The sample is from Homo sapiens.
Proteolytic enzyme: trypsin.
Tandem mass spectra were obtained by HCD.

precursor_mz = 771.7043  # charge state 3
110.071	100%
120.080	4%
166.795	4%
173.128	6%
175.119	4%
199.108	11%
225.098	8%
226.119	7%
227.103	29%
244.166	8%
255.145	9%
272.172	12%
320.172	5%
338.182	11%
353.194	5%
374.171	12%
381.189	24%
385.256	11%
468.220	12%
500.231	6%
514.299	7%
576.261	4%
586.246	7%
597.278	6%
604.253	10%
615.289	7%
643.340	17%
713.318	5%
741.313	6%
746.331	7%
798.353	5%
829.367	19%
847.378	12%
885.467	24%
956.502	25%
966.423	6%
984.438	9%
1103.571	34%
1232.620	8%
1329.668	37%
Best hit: [Carbamyl]-SIHSFMTHPEFAIEEELPR
Probability: 99%
PTMs: carbamylation on the N-terminus
Chemical formula: C103H153N27O32S
Precursor error: +0.6 ppm
Share of listed intensity explained: 89%
Bond coverage: 15 of 18
From protein: Plasma membrane calcium-transporting ATPase 4 (ATP2B4, P23634)
Taxon: Homo sapiens
Measured neutral mass: 2312.091 Da
Ions assigned:
175.119 → y(1)
272.172 → y(2)
385.256 → y(3)
514.299 → y(4)
643.340 → y(5)
885.467 → y(7)
956.502 → y(8)
1103.571 → y(9)
1232.620 → y(10)
1329.668 → y(11)
381.189 → b(3)
468.220 → b(4)
615.289 → b(5)
746.331 → b(6)
847.378 → b(7)
984.438 → b(8)
255.145 → y(2)-NH3
226.119 → b(2)-H2O
597.278 → b(5)-H2O
829.367 → b(7)-H2O
966.423 → b(8)-H2O
353.194 → a(3)
199.108 → internal-PE-CO
225.098 → internal-HS
227.103 → internal-PE
320.172 → internal-IHS-H2O
338.182 → internal-IHS
374.171 → internal-PEF
110.071 → immonium H
120.080 → immonium F